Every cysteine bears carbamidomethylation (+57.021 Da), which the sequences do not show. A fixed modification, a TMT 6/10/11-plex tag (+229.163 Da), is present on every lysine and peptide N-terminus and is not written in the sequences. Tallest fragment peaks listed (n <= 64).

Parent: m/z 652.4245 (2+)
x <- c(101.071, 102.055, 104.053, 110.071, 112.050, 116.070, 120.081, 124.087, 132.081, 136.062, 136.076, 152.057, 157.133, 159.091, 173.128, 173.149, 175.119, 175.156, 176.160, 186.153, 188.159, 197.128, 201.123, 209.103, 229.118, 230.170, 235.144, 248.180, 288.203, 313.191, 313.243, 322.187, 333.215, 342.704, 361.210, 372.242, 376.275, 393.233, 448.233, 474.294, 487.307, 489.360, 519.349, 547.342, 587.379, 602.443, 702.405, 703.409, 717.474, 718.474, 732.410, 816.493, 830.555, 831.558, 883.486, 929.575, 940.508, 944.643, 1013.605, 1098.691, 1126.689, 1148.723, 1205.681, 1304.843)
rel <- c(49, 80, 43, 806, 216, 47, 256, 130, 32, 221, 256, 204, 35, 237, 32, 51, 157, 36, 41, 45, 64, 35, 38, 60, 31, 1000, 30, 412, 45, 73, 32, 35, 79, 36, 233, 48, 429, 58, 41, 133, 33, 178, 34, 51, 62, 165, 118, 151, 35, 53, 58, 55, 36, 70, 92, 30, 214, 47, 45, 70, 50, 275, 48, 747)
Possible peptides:
#1 MILDLLK (moderate, 75%)
#2 MLLDILK (very weak, 20%)
The sequence fits with Ile and with Leu.
Measured neutral mass: 1302.834 Da
Fragment annotation, taking the likeliest candidate: imm. M (104.053) | intact tag (230.170) | a1 (333.215) | b1 (361.210) | y1 (376.275) | b2 (474.294) | y2 (489.360) | b3 (587.379) | y3 (602.443) | b4 (702.405) | y4 (717.474) | y5 (830.555)

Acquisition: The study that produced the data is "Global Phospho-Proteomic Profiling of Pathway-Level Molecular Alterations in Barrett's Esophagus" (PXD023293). The origin of the sample is Homo sapiens. Recorded for this sample: material: esophageal biopsy; multiplexed: Barrett's esophagus, paired adjacent normal and non-Barrett's control biopsies. Cleaved with trypsin. MS instrument: Q Exactive HF-X. Fragments with a clear isotope pattern were recalculated as singly charged ions.